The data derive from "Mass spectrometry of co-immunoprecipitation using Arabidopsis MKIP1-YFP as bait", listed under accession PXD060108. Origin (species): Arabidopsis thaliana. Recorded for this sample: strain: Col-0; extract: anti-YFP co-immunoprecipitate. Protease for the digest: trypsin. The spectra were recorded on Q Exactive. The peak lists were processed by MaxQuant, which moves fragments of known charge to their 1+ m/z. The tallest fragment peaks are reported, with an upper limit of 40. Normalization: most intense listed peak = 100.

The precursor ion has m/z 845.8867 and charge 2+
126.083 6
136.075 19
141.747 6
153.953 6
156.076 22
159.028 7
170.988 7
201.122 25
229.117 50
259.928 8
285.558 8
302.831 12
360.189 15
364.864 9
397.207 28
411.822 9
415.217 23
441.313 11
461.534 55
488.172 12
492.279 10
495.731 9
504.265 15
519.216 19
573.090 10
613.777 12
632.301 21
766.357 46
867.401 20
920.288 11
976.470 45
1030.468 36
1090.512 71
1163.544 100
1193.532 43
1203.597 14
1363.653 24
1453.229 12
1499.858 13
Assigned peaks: 136.08 (immonium Y) | 156.08 (y1) | 488.17 (b5) | 519.22 (y4) | 632.30 (y5) | 976.47 (y9) | 1090.51 (y10) | 1203.60 (y11)
Likeliest peptide: NGDNSLNGSSLIEYAH
Posterior probability: 90%
Lower-ranked matches: none
Formula: C70H107N21O28
Precursor error: -0.4 ppm
Intensity explained: 26%
Residues whose order the peaks leave open: N1-S5, G8-L11, E13-A15